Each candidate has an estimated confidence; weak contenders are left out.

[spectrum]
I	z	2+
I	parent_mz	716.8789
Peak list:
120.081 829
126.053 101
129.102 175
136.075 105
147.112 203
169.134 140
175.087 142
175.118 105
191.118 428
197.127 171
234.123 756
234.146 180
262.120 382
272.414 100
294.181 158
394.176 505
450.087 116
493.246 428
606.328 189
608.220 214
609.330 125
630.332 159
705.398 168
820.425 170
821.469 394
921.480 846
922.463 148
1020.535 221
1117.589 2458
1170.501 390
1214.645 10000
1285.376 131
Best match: AFPPVTDVIVC[Carbamidomethyl]SK
Match confidence: 99%
Calculated mass: 1431.7432 Da
Precursor mass error: +0.0 ppm
Backbone bonds with an ion: 11 of 12
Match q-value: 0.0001
Protein's organism: Trichoplusia ni
Observed mass: 1431.743 Da
Order taken from the database: A1-F2
Matched peaks: {"imm. F": 120.08, "y1-H2O": 129.10, "y1": 147.11, "int. PV-CO": 169.13, "a2": 191.12, "int. PV": 197.13, "y2": 234.15, "int. PPV": 294.18, "y3": 394.18, "y4": 493.25, "y5": 606.33, "y6": 705.40, "y7": 820.43, "y8": 921.48, "y9": 1020.54, "y10": 1117.59, "y11": 1214.65}

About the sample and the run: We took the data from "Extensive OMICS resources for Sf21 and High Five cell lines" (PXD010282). Organisms in this study: Spodoptera frugiperda and Trichoplusia ni. Peptides were produced with trypsin as the protease. Processing: isotope clusters collapsed and converted to charge 1; other peaks left as measured.